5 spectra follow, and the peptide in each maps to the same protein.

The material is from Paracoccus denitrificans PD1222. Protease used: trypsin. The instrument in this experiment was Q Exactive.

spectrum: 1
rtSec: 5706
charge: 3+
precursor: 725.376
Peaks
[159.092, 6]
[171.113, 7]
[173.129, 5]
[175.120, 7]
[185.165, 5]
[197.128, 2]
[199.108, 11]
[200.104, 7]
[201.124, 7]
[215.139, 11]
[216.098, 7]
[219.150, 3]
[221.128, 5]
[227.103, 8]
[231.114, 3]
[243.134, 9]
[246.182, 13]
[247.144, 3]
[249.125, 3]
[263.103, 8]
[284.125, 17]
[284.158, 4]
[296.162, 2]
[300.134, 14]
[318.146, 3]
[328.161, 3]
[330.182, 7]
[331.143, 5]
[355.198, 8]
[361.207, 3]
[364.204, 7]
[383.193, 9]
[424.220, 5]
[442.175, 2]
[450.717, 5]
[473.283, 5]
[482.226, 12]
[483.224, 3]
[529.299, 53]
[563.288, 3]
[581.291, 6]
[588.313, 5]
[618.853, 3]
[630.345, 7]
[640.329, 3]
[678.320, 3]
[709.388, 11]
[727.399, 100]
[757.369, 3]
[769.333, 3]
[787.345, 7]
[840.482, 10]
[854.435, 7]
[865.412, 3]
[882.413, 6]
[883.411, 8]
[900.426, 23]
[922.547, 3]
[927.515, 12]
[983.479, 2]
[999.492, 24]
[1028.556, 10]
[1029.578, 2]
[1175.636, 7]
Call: ELAQQC(cam)GIVFTSLPTPADVK
Match probability: 99%
Annotated peaks:
| m/z | ion |
|---|---|
| 727.399 | y7 |
| 529.299 | y5 |
| 999.492 | b9 |
| 900.426 | b8 |
| 284.125 | int PAD |
| 246.182 | y2 |
| 927.515 | y9 |
| 482.226 | int PTPAD |
| 199.108 | int PT |
| 709.388 | y7-H2O |
| 215.139 | a2 |
| 1028.556 | y10 |
| 840.482 | y8 |
| 383.193 | int PADV |
| 243.134 | b2 |
| 355.198 | y7-H2O^2 |
| 630.345 | y6 |
| 1175.636 | y11 |
| 200.104 | int AQ |
| 364.204 | y7^2 |
| 171.113 | int GI |
| 787.345 | b7 |
| 201.124 | int SL |
| 581.291 | int PTPADV |
| 882.413 | b8-H2O |
| 221.128 | int FT-CO |
| 424.220 | b4-H2O |
| 588.313 | y11^2 |
| 173.129 | int SL-CO |
| 331.143 | int C(cam)GI |
| 231.114 | int FT-H2O |
| 219.150 | int VF-CO |
| 361.207 | y3 |
| 247.144 | int VF |
| 328.161 | int AQQ |
| 769.333 | b7-H2O |
| 249.125 | int FT |
| 296.162 | b3-H2O |

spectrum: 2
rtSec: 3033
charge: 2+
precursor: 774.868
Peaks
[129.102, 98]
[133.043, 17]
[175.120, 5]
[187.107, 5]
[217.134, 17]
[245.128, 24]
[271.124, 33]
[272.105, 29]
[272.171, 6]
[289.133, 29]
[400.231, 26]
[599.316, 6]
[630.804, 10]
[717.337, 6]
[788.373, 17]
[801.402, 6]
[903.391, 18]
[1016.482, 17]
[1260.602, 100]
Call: C(cam)KPFLDAMADQPR
Match probability: 98%
Annotated peaks:
| m/z | ion |
|---|---|
| 1260.602 | y11 |
| 271.124 | b2-H2O |
| 272.105 | b2-NH3 |
| 289.133 | b2 |
| 400.231 | y3 |
| 245.128 | int PF |
| 903.391 | y8 |
| 1016.482 | y9 |
| 217.134 | int PF-CO |
| 133.043 | a1 |
| 788.373 | y7 |
| 630.804 | y11^2 |
| 717.337 | y6 |
| 272.171 | y2 |
| 175.120 | y1 |

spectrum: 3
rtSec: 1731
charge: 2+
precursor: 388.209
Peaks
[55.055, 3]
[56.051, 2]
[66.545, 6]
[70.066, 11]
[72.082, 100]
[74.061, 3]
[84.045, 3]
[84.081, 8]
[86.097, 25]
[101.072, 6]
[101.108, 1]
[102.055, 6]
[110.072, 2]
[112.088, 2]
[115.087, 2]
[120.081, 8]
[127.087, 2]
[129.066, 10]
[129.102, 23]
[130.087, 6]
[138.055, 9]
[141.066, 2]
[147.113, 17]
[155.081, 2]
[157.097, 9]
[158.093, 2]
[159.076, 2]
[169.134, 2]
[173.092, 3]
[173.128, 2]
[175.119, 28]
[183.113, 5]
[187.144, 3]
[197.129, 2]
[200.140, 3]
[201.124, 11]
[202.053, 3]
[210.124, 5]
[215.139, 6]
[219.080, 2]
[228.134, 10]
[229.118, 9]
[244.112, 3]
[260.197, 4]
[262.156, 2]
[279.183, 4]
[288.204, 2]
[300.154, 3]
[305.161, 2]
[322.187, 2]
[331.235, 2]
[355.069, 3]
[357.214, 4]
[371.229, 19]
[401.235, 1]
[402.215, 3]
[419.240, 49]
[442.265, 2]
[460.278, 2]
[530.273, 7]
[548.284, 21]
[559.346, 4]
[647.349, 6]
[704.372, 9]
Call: AGVEPFR
Match probability: 99%
Annotated peaks:
| m/z | ion |
|---|---|
| 72.082 | Imm-V |
| 419.240 | y3 |
| 175.119 | y1 |
| 129.102 | int GV-CO |
| 548.284 | y4 |
| 70.066 | Imm-P |
| 201.124 | int VE-CO |
| 129.066 | b2 |
| 228.134 | b3 |
| 229.118 | int VE |
| 704.372 | y6 |
| 157.097 | int GV |
| 120.081 | Imm-F |
| 530.273 | y4-H2O |
| 101.072 | a2 |
| 647.349 | y5 |
| 102.055 | Imm-E |
| 210.124 | b3-H2O |
| 200.140 | a3 |
| 84.045 | Imm-E-H2O |
| 402.215 | y3-NH3 |
| 158.093 | y1-NH3 |
| 322.187 | y2 |
| 112.088 | Imm-R-NH3 |
| 305.161 | y2-NH3 |

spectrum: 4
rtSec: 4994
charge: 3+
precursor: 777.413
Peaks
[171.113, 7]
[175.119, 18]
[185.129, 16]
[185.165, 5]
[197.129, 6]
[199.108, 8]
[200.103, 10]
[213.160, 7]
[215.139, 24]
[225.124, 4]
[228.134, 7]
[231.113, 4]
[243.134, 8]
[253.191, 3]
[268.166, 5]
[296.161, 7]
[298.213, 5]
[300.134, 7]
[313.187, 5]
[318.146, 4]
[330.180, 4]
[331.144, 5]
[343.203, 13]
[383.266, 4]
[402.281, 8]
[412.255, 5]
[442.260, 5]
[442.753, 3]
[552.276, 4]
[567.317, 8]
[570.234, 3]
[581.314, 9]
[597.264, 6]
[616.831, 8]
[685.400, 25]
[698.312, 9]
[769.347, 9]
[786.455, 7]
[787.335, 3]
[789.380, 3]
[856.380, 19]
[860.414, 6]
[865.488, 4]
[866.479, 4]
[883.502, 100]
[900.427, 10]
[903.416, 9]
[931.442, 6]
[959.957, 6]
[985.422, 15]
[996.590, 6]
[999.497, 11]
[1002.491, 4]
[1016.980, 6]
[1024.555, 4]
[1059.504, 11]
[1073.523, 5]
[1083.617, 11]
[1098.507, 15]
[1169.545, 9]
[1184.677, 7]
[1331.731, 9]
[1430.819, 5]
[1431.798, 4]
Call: ELAQQC(cam)GIVFTSLPTPADVKR
Match probability: 99%
Annotated peaks:
| m/z | ion |
|---|---|
| 883.502 | y8 |
| 685.400 | y6 |
| 215.139 | a2 |
| 175.119 | y1 |
| 343.203 | y6^2 |
| 1083.617 | y10 |
| 999.497 | b9 |
| 900.427 | b8 |
| 200.103 | int AQ |
| 1331.731 | y12 |
| 243.134 | b2 |
| 402.281 | y3 |
| 199.108 | int PT |
| 171.113 | int GI |
| 1184.677 | y11 |
| 296.161 | b3-H2O |
| 213.160 | int IV |
| 786.455 | y7 |
| 996.590 | y9 |
| 442.260 | y8^2 |
| 331.144 | int C(cam)GI |
| 1430.819 | y13 |
| 313.187 | int LAQ |
| 185.165 | int IV-CO |
| 865.488 | y8-H2O |
| 552.276 | b5-H2O |
| 225.124 | b2-H2O |
| 866.479 | y8-NH3 |
| 787.335 | b7 |
Further peaks fit a co-eluting peptide: ALLNLGHTFGHALESATGYSDR [z=3] - b2 185.129, b3 298.213, b4 412.255, y5 597.264, y6 698.312, y7 769.347, y8 856.380, y9 985.422, b10 1024.555, y10 1098.507, y11 1169.545

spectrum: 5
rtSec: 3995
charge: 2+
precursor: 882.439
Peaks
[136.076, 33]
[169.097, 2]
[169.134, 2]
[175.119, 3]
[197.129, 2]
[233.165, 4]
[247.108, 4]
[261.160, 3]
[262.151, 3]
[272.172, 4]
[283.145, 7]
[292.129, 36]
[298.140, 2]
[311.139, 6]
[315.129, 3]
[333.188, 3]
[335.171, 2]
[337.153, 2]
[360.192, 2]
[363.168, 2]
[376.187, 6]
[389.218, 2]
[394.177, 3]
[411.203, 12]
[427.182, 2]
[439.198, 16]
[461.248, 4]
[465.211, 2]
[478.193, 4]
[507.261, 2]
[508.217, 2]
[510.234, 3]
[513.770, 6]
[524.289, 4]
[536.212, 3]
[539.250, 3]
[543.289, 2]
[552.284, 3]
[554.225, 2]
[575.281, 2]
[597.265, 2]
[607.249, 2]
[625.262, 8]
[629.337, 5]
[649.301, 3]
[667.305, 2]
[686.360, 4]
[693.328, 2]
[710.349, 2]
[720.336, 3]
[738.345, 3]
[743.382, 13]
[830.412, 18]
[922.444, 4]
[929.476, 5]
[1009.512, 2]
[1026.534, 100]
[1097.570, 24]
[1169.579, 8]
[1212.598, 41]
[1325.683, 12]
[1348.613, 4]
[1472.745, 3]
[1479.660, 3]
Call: GAYFIDAPVSGGPAGAASR
Match probability: 99%
Annotated peaks:
| m/z | ion |
|---|---|
| 1026.534 | y12 |
| 1212.598 | y14 |
| 292.129 | b3 |
| 136.076 | Imm-Y |
| 1097.570 | y13 |
| 830.412 | y10 |
| 439.198 | b4 |
| 743.382 | y9 |
| 1325.683 | y15 |
| 411.203 | a4 |
| 283.145 | int YF-CO |
| 311.139 | int YF |
| 513.770 | y12^2 |
| 376.187 | int FID |
| 929.476 | y11 |
| 629.337 | y7 |
| 524.289 | a5 |
| 686.360 | y8 |
| 233.165 | int FI-CO |
| 461.248 | y5 |
| 262.151 | y2 |
| 539.250 | int YFID |
| 175.119 | y1 |
| 333.188 | y3 |
| 552.284 | b5 |
| 1472.745 | y16 |
| 738.345 | b7 |
| 720.336 | b7-H2O |
| 261.160 | int FI |
| 649.301 | b6-H2O |
| 169.097 | int AP |
| 1009.512 | y12-NH3 |
| 197.129 | int PV |
| 710.349 | a7 |
| 169.134 | int PV-CO |
| 667.305 | b6 |

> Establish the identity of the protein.
Tartronate semialdehyde reductase (Pden_3216, A1B703).

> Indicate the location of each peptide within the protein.
ELAQQCGIVFTSLPTPADVK (52-71), ELAQQCGIVFTSLPTPADVKR (52-72), GAYFIDAPVSGGPAGAASR (112-130), CKPFLDAMADQPR (146-158), AGVEPFR (290-296).

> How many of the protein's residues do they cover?
Coverage by residue: 60 of 309 (19%).